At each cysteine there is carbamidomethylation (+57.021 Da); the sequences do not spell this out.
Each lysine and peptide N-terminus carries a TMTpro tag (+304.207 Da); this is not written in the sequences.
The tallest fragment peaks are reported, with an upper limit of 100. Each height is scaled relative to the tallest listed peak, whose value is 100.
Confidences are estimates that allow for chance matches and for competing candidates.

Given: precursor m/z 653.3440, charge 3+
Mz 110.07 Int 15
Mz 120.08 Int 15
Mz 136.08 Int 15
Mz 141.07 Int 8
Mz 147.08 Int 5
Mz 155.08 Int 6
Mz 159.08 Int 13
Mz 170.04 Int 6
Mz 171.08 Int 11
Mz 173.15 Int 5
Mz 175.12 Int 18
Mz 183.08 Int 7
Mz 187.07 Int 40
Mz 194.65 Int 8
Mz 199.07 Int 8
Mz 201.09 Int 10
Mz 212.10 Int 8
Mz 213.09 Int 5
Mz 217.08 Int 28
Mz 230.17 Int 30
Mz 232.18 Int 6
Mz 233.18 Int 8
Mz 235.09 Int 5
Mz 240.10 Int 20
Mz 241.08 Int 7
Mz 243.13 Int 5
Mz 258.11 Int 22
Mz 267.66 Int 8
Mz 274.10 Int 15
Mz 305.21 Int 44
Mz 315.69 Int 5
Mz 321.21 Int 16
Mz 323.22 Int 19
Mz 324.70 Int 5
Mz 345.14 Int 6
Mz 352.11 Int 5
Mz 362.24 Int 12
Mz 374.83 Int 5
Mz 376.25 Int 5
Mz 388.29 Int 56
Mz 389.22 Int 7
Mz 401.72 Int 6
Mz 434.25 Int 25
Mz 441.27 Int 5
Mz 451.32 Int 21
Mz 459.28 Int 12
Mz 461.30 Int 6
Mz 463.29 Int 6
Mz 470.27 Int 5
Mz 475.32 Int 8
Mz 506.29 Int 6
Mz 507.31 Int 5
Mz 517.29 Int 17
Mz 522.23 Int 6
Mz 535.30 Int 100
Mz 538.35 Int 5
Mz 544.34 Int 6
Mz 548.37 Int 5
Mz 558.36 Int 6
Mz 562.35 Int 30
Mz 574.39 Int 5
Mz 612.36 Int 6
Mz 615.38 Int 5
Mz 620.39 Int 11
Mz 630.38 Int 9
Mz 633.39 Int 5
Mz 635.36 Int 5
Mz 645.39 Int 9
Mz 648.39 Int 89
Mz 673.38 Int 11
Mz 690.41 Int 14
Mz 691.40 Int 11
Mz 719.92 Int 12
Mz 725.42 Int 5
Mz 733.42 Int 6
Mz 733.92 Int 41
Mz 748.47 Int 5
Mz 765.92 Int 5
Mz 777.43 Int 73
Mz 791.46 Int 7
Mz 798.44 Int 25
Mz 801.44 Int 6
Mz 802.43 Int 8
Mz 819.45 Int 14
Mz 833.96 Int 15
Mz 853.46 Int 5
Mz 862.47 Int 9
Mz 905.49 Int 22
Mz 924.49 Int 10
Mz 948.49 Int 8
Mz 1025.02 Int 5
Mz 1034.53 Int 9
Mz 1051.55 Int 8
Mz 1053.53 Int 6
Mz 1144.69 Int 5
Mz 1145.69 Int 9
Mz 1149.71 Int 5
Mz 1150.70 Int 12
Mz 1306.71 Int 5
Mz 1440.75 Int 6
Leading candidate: ETIEQEKQ[+0.9840]AGES (almost certain)
Elemental formula: C70[13C]14H138N16[15N]4O32; Calculated monoisotopic mass: 1957.0137 Da; Mass error: -1.8 ppm; Intensity explained: 48%; Bonds covered: 10 of 11; Organism: Homo sapiens; Measured neutral mass: 1957.010 Da; Order not shown by the fragments: E11-S12
Ions assigned: y2+ (235.09); y6+ (924.49); y7+ (1053.53); b1+ (434.25); b2+ (535.30); b3+ (648.39); b4+ (777.43); b5+ (905.49); b6+ (1034.53); b7++ (733.92); b8++ (798.44); b9++ (833.96); b10++ (862.47); y2-H2O+ (217.08); y3-H2O+ (274.10); y4-H2O+ (345.14); b2-H2O+ (517.29); b3-H2O+ (630.38); b10-H2O++ (853.46); a2+ (507.31); a3+ (620.39); int(Q[+0.9840]AG) (258.11); int(KQ[+0.9840]A) (633.39); int(EKQ[+0.9840]-H2O) (673.38); int(QEK) (690.41); int(EKQ[+0.9840]) (691.40); int(EQEK) (819.45); whole tag (305.21)

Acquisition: Material from Homo sapiens was analysed. The sample was digested using trypsin. Fragmentation by HCD; spectra measured on Orbitrap Exploris 480.